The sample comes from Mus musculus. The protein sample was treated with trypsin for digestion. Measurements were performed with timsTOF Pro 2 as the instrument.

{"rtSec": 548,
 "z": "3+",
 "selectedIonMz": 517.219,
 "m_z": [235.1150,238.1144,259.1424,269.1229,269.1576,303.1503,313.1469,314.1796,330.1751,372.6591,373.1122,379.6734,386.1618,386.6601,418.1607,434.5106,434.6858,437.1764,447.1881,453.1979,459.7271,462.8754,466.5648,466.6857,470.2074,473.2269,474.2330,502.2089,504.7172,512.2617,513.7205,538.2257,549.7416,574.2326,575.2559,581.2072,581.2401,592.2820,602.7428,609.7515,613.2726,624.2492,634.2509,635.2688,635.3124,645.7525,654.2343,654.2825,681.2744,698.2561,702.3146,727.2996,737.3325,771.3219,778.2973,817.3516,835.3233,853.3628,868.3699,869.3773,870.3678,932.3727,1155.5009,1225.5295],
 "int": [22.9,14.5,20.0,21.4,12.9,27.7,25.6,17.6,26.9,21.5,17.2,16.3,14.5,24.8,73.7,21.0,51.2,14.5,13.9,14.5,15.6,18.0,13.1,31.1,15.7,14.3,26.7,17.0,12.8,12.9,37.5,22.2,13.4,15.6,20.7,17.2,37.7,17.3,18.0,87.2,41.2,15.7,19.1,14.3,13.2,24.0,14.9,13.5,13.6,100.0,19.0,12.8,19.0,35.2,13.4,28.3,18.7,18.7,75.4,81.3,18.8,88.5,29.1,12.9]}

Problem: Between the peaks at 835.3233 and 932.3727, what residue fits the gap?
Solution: The step is 97.0494; proline (P) has residue mass 97.0528 and matches it.

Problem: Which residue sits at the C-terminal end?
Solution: Residue: arginine (R).

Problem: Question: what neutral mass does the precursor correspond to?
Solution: From (m/z − 1.00728) × 3 we get 1548.635 Da.

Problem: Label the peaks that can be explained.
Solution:
538.23  y4+
698.26  y5+ +C(cam)
835.32  y6+ +H
418.16  y6++
932.37  y7+ +P
466.69  y7++
502.21  y8++ +A
581.24  y10++ +AS
609.75  y11++ +G
771.32  y6-CH4SO+
386.16  y6-CH4SO++
868.37  y7-CH4SO+
434.69  y7-CH4SO++
470.21  y8-CH4SO++
1225.53  y12-CH4SO+
869.38  y7-CH4SO+ iso1

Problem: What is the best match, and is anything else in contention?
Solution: {"YPAGASAPHC(cam)EM(ox)SR": "99%"}

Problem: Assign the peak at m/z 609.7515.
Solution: It is y11++ at m/z 609.7515: the last 11 residues (GASAPHCEMSR), charge 2+.

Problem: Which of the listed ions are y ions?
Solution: y4, y5, y6, y7, y8, y10 and y11.

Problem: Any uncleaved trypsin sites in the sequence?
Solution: No, none.

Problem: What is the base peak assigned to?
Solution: Peak at m/z 698.2561, assigned y5+: the last 5 residues (CEMSR), charge 1+.